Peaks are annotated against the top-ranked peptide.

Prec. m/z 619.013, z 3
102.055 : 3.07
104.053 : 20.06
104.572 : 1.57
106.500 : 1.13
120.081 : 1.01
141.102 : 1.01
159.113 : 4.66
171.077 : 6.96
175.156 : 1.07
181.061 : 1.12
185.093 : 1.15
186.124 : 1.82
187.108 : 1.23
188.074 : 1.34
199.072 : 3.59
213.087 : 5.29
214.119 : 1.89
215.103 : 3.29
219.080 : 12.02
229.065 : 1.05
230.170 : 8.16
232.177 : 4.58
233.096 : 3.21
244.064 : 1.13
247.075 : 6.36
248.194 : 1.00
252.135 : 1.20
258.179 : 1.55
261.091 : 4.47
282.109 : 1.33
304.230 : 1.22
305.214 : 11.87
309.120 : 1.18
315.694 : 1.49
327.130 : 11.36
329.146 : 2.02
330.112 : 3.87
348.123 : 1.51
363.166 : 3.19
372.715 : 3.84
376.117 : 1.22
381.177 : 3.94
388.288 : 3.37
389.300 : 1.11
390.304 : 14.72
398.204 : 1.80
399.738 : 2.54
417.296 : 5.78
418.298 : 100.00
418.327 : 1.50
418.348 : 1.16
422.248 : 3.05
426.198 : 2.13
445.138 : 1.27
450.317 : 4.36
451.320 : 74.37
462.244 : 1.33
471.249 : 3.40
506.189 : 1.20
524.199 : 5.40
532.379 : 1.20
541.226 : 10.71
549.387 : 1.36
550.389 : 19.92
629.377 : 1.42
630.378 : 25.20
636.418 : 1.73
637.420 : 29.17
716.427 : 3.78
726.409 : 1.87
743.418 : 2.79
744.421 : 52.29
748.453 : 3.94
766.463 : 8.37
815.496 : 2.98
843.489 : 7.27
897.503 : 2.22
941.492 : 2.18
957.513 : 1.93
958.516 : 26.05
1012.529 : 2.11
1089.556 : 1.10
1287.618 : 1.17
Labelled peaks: 451.320: y1 +K[TMTpro], 550.389: y2 +V, 637.420: y3 +S, 766.463: y4 +E, 897.503: y5 +M, 1012.529: y6 +D, 418.298: b1 +[TMTpro]-L, 630.378: b3 +PD, 744.421: b4 +N, 843.489: b5 +V, 958.516: b6 +D, 1089.556: b7 +M, 532.379: y2-H2O, 748.453: y4-H2O, 726.409: b4-H2O, 941.492: b6-NH3, 1287.618: b9-H2O, 390.304: a1, 716.427: a4, 815.496: a5, 159.113: int. SV-CO, 185.093: int. PD-CO, 186.124: int. NV-CO, 187.108: int. SV, 213.087: int. PD, 214.119: int. NV, 215.103: int. VD, 219.080: int. DM-CO, 233.096: int. ME-CO, 247.075: int. DM, 261.091: int. ME, 327.130: int. PDN, 329.146: int. DNV, 330.112: int. MES-H2O, 348.123: int. MES, 376.117: int. DME, 426.198: int. PDNV, 541.226: int. PDNVD, 102.055: imm. E, 104.053: imm. M, 305.214: intact tag
Top hit: [TMTpro]-LPDNVDMESVK[TMTpro] (very high)
Calculated mass: 1854.0054 Da
Share of listed intensity explained: 83%
Backbone bonds with an ion: 9 of 10
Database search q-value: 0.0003
Measured neutral mass: 1854.017 Da
Residues the ladder does not order: P2-D3

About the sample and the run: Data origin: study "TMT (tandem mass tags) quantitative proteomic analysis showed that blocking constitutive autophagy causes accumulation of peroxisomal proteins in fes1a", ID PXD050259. This one is from Arabidopsis thaliana. The study asks how autophagy contributes to acquired thermotolerance in Arabidopsis lacking the HSP70 co-chaperone FES1a. atg7 and atg7 fes1a seedlings were heat-acclimated, exposed to lethal heat stress and allowed to recover for 24 h, with unstressed seedlings as controls, in three biological replicates. Proteomes were compared by TMT quantitative proteomics. Experimental condition: material: seedlings; medium: MS solid medium. Proteolysis was carried out with trypsin. Instrument and fragmentation method: Q Exactive HF, HCD.